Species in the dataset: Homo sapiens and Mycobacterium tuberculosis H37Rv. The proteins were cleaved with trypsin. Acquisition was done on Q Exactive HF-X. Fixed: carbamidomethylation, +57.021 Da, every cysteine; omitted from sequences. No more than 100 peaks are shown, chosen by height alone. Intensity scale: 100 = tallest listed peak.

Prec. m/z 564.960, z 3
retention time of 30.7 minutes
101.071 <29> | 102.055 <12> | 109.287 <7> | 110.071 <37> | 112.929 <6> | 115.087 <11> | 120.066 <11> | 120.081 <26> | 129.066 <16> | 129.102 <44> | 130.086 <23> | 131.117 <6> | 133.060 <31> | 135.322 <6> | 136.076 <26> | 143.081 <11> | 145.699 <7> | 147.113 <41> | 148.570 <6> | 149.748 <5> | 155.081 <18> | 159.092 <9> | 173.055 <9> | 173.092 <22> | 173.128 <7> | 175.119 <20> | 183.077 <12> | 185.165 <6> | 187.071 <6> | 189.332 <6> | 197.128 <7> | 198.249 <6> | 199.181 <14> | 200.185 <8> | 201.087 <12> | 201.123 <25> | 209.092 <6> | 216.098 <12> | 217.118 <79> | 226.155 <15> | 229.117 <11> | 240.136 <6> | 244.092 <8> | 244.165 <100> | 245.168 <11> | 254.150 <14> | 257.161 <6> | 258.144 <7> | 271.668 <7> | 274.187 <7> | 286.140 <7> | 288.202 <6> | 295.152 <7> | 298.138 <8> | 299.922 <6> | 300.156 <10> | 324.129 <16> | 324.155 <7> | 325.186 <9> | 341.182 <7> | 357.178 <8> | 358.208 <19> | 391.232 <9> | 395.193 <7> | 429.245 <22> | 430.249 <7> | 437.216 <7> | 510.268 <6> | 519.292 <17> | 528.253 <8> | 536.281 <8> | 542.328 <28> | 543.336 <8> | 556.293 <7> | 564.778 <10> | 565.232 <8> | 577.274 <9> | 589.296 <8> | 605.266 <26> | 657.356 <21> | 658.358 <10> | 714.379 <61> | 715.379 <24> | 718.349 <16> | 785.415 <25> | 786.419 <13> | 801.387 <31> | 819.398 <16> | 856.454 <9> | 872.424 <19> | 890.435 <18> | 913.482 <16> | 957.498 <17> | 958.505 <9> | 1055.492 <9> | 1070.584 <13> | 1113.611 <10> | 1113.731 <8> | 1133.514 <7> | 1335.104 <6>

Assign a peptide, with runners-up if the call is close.
EAVDAHLTAAGDLANPK (0.90)

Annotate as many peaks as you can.
ion	m/z
int AG-CO	101.071
a1	102.055
imm(H)	110.071
int AA-CO	115.087
int AG	129.066
y1-H2O	129.102
y1-NH3	130.086
int AA	143.081
y1	147.113
int GD	173.055
a2	173.092
b2-H2O	183.077
int DA	187.071
b2	201.087
int DL-CO	201.123
y2-H2O	226.155
int DL	229.117
int AGD	244.092
y2	244.165
y2 13C	245.168
y5^2+	271.668
int AVD	286.140
b3	300.156
int DAH	324.129
y3-NH3	341.182
int AVDA	357.178
y3	358.208
y4	429.245
y4 13C	430.249
int DAHL	437.216
y5	542.328
y5 13C	543.336
b6-H2O	605.266
y6	657.356
y6 13C	658.358
y7	714.379
y7 13C	715.379
b7-H2O	718.349
y8	785.415
y8 13C	786.419
b8-H2O	819.398
y9	856.454
b9-H2O	890.435
y10	957.498
y10 13C	958.505
y11	1070.584
b12-H2O	1133.514

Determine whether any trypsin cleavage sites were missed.
Zero missed sites.

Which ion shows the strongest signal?
Ion: y2. m/z: 244.165. Corresponds to the last 2 residues (PK), charge 1+.